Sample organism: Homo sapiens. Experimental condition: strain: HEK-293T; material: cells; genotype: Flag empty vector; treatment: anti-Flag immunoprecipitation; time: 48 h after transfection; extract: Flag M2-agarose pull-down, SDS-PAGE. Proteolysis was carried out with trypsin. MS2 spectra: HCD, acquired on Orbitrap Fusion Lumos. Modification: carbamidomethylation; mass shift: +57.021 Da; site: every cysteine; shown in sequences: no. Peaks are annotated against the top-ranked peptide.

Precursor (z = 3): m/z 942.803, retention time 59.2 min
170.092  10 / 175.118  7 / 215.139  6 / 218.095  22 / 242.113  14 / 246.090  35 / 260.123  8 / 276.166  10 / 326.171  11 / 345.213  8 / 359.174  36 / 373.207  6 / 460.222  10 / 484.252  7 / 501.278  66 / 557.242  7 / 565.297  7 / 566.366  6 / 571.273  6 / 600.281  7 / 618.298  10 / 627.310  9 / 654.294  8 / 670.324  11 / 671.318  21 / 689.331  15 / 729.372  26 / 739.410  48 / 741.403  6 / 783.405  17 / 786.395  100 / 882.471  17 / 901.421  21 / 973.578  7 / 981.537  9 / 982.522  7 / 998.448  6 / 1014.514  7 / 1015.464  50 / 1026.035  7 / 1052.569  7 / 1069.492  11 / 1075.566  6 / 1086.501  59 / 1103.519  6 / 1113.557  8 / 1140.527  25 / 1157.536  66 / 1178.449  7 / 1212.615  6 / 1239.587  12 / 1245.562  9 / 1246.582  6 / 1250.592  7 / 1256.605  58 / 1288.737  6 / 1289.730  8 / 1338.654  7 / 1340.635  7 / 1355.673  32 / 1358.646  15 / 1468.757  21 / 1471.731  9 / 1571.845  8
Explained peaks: none
Sequences that fit: not identified